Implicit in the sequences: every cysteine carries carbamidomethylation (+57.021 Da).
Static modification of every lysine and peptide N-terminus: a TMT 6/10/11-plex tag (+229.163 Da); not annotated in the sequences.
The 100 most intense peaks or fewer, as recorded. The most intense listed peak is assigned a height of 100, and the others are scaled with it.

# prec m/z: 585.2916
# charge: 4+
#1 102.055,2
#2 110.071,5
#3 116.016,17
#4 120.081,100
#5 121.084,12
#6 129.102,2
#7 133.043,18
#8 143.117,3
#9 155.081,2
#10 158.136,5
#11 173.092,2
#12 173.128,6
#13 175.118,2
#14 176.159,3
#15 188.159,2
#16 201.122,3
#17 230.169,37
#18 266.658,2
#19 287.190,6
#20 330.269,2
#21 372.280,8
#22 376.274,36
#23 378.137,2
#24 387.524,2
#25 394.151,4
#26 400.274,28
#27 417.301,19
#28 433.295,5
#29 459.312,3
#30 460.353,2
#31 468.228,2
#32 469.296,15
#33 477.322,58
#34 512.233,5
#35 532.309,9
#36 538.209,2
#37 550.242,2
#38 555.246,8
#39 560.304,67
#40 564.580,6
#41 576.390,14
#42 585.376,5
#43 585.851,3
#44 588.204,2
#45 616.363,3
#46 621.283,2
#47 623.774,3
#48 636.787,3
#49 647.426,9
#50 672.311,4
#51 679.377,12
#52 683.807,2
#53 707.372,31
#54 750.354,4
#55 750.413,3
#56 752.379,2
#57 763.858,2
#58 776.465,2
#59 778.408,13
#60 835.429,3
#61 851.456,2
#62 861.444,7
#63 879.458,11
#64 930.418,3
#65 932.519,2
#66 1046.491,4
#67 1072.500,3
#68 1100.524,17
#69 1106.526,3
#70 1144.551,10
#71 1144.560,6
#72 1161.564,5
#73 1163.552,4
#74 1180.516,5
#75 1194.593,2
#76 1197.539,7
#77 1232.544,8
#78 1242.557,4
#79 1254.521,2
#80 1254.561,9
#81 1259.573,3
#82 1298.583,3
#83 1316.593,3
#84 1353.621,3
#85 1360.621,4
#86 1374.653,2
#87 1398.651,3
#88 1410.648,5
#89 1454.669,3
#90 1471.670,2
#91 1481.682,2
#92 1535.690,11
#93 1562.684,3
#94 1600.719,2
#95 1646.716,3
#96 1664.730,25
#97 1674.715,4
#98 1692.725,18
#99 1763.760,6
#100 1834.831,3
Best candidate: GLCFATVTDGLCEAVTK with a calcium ion in place of two protons (+37.947 Da); the site is not settled, 0.90
Protein match: Uncharacterized protein (NEMVEDRAFT_v1g212, A7SBZ1)
Location: 574-590
Protein's organism: Nematostella vectensis
Peak assignments: y1 +K 376.274; y2 +T 477.322; y3 +V 576.390; y4 +A 647.426; y5 +E 776.465; y9 1259.573; y10 +T 1360.621; b1 +G 287.190; b2 +L 400.274; b3 +C 560.304; b4 +F 707.372; b5 +A 778.408; b6 +T 879.458; b9 +VTD[+37.9469] 1232.544; b12 +GLC 1562.684; y2-H2O 459.312; y9-NH3 1242.557; y9-H2O++ 621.283; b6-H2O 861.444; a2 372.280; a3 532.309; a4 679.377; a5 750.413; a6 851.456; internal AT-H2O 155.081; internal AT 173.092; internal TV-CO 173.128; internal TV 201.122; imm E 102.055; imm F 120.081; imm C(cam) 133.043; cleaved tag 230.169; imm F M+1 121.084

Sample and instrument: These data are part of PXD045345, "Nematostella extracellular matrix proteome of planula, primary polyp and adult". Species sampled: Nematostella vectensis. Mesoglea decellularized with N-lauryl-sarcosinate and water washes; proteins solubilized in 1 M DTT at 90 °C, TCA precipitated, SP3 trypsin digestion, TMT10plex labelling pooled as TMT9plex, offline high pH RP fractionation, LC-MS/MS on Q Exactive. Sample details: material: decellularized mesoglea (extracellular matrix). The proteins were cleaved with trypsin. Measurements were performed with Q Exactive as the instrument.